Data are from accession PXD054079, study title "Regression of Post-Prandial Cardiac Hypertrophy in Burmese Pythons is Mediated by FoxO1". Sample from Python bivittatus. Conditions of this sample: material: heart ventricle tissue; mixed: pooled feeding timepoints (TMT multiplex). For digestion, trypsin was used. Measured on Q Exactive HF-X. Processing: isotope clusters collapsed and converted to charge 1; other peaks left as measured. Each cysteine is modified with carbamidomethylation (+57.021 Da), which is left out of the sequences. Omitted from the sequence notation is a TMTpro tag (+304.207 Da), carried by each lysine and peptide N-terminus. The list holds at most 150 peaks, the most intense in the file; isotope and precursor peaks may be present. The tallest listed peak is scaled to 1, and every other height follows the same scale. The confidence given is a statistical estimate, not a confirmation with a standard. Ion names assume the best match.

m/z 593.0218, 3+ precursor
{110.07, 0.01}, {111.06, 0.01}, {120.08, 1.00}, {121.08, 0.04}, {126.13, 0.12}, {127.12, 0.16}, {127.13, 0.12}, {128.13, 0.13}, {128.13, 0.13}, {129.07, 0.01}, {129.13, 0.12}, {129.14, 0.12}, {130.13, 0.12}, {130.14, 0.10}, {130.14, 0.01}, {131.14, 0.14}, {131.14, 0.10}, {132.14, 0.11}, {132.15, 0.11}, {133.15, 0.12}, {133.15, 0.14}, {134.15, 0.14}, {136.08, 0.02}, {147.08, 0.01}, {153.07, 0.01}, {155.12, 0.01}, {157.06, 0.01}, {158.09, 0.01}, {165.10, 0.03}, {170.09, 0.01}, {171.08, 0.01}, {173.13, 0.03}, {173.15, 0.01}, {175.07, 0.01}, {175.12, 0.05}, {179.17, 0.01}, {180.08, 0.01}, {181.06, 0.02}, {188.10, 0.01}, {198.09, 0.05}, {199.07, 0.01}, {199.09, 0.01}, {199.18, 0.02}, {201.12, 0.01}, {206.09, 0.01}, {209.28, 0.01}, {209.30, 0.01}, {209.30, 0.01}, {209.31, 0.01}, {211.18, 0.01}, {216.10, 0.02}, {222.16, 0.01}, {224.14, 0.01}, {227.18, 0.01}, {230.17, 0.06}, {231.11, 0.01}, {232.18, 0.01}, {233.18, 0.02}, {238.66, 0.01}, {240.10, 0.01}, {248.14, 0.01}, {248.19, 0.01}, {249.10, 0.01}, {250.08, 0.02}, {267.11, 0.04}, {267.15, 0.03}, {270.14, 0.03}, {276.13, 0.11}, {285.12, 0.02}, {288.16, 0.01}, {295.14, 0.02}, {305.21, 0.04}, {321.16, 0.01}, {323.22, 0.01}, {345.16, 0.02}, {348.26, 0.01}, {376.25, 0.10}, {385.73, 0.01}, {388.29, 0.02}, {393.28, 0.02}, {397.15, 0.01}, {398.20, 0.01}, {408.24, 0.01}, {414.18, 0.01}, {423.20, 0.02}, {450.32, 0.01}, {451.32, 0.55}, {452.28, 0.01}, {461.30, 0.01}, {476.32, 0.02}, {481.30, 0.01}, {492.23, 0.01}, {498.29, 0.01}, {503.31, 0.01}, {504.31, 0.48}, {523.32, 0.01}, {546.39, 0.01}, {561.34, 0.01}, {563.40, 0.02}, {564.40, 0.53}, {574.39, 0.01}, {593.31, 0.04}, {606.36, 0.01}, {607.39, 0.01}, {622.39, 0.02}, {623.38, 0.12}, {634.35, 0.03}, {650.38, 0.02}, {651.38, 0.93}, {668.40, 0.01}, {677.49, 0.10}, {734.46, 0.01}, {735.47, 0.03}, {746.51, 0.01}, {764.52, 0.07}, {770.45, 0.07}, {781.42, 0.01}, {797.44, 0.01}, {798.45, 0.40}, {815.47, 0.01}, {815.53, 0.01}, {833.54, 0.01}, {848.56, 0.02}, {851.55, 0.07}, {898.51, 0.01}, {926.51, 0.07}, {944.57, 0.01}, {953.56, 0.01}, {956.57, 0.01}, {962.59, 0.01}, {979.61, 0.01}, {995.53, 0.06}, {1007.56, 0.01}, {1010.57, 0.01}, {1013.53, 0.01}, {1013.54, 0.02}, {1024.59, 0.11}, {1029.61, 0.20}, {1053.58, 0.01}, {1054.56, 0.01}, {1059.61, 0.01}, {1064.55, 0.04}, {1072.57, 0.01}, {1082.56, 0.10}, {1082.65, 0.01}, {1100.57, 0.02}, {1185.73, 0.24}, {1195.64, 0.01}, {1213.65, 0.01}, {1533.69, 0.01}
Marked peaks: 451.32: y1, 564.40: y2, 677.49: y3, 764.52: y4, 851.55: y5, 979.61: y6, 376.25: b1, 504.31: b2, 651.38: b3, 798.45: b4, 926.51: b5, 1013.54: b6, 1100.57: b7, 1213.65: b8, 546.39: y2-H2O, 746.51: y4-H2O, 833.54: y5-H2O, 962.59: y6-NH3, 481.30: y6-H2O++, 634.35: b3-NH3, 781.42: b4-NH3, 995.53: b6-H2O, 1082.56: b7-H2O, 1195.64: b8-H2O, 348.26: a1, 476.32: a2, 623.38: a3, 770.45: a4, 898.51: a5, 1072.57: a7, 147.08: int(SS-CO), 157.06: int(SS-H2O), 173.13: int(SL-CO), 175.07: int(SS), 188.10: int(QS-CO), 198.09: int(QS-H2O), 199.18: int(LI-CO), 201.12: int(SL), 216.10: int(QS), 227.18: int(LI), 248.14: int(QF-CO), 267.15: int(FF-CO), 270.14: int(SSL-H2O), 276.13: int(QF), 288.16: int(SSL), 295.14: int(FF), 423.20: int(QFF), 120.08: immonium F, 305.21: cleaved tag, 126.13: tag reporter, 127.12: tag reporter, 127.13: tag reporter, 128.13: tag reporter, 128.13: tag reporter, 129.13: tag reporter, 129.14: tag reporter, 130.13: tag reporter, 130.14: tag reporter, 130.14: tag reporter, 131.14: tag reporter, 131.14: tag reporter, 132.14: tag reporter, 132.15: tag reporter, 133.15: tag reporter, 133.15: tag reporter, 134.15: tag reporter, 121.08: immonium F iso1, 199.09: int(QS-H2O) iso1
Top hit: AQFFQSSLIK
Confidence: very strong
PTMs: only the fixed ones; Intensity explained: 83%; Backbone bonds with an ion: 9 of 9; From protein: Band 4.1-like protein 3 isoform X1 (EPB41L3, A0A9F5MRV5); Species: Python bivittatus; Precursor neutral mass: 1776.044 Da; Residues the ladder does not order: none